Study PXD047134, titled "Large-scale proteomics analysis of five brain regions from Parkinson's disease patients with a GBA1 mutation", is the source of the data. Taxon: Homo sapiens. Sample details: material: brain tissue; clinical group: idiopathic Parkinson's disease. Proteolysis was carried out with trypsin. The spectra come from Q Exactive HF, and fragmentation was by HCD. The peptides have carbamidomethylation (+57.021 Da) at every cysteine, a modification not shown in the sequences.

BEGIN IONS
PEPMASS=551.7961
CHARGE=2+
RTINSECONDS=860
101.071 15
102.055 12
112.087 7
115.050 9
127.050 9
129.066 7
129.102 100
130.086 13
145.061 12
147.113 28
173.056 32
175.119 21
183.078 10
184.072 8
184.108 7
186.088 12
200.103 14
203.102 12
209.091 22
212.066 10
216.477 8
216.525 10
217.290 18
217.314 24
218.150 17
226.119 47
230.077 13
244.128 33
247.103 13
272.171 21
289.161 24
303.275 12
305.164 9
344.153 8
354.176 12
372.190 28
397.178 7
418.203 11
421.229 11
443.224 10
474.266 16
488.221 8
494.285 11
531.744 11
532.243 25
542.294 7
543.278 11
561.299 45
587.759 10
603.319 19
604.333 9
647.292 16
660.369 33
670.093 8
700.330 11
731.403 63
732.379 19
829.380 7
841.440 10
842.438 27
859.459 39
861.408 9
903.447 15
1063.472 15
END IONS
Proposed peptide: DKQAVSGQAAK
P(correct): 0.99
Mods: none
Monoisotopic mass: 1101.5778 Da
Precursor mass error: -0.2 ppm
Bond coverage: 8 of 10
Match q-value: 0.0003
Taxon: Homo sapiens
Neutral mass: 1101.578 Da
Stretches of unproven order: G7-A9
Peak labels:
imm. Q 101.071
SG-H2O internal 127.050
y1-H2O 129.102
y1-NH3 130.086
SG internal 145.061
y1 147.113
GQ internal 186.088
QA internal 200.103
y2 218.150
b2-H2O 226.119
b2 244.128
b3-H2O 354.176
b3 372.190
y9-H2O++ 421.229
b4 443.224
y5 474.266
y10++ 494.285
b5 542.294
p-NH3++ 543.278
y6 561.299
y7 660.369
y8 731.403
y9-H2O 841.440
y9-NH3 842.438
y9 859.459
Probable second peptide in the scan: DGGQTESNEEGKENR/3 at m/z 550.57, with b2 173.056, y1 175.119, b3 230.077, y2 289.161, y3 418.203, y5 603.319, y7 861.408